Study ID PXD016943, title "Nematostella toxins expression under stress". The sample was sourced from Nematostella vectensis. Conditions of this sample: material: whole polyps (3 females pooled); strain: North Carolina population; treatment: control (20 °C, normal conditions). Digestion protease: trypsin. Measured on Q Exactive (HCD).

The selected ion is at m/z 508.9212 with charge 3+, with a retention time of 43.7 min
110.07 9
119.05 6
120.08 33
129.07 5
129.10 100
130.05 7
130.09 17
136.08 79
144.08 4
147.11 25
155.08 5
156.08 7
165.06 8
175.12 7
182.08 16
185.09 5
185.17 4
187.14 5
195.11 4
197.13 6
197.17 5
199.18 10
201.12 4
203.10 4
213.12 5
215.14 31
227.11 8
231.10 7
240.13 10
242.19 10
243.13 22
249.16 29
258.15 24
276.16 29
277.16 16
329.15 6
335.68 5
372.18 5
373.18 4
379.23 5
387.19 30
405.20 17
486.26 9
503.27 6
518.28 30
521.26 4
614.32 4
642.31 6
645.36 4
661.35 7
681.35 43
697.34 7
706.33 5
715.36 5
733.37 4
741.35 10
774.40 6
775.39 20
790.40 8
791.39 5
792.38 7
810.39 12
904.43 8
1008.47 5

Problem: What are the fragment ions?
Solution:
- 129.10: y(1)-H2O
- 136.08: Imm-Y
- 681.35: y(5)
- 215.14: LE-CO internal
- 518.28: y(4)
- 387.19: y(3)-H2O
- 249.16: YL-CO internal
- 276.16: y(2)
- 147.11: y(1)
- 258.15: y(2)-H2O
- 243.13: LE internal
- 405.20: y(3)
- 130.09: y(1)-NH3
- 277.16: YL internal
- 810.39: y(6)
- 242.19: b(2)
- 486.26: b(4)
- 792.38: y(6)-H2O
- 706.33: y(11)^2+
- 715.36: b(6)
- 372.18: LEE internal
- 373.18: KED internal
- 614.32: b(5)
- 203.10: y(3)^2+

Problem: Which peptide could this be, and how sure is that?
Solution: LKEDQTEYLEEK
Probability: 99%

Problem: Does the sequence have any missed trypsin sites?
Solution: Uncut after K2; total 1.

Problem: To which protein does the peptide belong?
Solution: Histidine kinase/HSP90-like ATPase domain-containing protein (NEMVEDRAFT_v1g178640, A7RJ66), residues 189 to 200; it is shared, with other genes numbering 1.

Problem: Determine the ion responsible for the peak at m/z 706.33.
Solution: Ion y(11)^2+ is the peak at m/z 706.33: the last 11 residues (KEDQTEYLEEK), charge 2+.

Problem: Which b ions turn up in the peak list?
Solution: b2, b4, b5 and b6.